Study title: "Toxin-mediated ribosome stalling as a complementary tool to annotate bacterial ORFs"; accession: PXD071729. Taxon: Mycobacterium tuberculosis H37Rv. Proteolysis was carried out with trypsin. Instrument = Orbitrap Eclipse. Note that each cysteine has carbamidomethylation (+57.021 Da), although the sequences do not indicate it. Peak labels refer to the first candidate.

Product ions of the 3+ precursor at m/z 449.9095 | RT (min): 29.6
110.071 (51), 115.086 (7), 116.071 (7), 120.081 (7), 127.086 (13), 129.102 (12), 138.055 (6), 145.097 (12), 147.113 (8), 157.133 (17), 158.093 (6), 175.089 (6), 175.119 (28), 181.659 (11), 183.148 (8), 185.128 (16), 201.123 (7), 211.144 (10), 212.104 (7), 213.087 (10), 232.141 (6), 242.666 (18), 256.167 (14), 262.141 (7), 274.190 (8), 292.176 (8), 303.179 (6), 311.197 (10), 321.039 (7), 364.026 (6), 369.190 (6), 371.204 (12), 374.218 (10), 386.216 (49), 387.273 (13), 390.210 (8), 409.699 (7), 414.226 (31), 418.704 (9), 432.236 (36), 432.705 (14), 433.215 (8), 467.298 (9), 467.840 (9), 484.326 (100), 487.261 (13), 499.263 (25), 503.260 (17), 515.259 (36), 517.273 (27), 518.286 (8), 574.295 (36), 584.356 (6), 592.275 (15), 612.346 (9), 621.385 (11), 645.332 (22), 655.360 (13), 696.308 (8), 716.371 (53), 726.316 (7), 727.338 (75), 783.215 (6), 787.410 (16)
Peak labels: [(110.071, "Imm-H"), (158.093, "y1-NH3"), (175.119, "y1"), (183.148, "internal PL-CO"), (211.144, "internal PL"), (213.087, "internal PD"), (242.666, "y4++"), (274.190, "y2"), (311.197, "y5++"), (369.190, "b4-NH3"), (386.216, "b4"), (387.273, "y3"), (432.705, "b8++"), (467.298, "y4-NH3"), (484.326, "y4"), (487.261, "a5"), (515.259, "b5"), (621.385, "y5"), (727.338, "b7")]
Plausible peptides: {"RAGTEPDHPLVR": 0.99}
PTMs: none | Chemical formula: C57H94N20O18 | Intensity explained: 45% | Cleavages seen: 7 of 11 | Measured neutral mass: 1346.707 Da | Order not fixed by the main ion series: R1-T4, P6-D7
Apparently also in the isolation window: LAAAAEAAGR (2+, m/z 450.75): b2 185.128, y2 232.141, b3 256.167, y3 303.179, y4 374.218, y5 503.260, y6 574.295, y7 645.332, y8 716.371, y9 787.410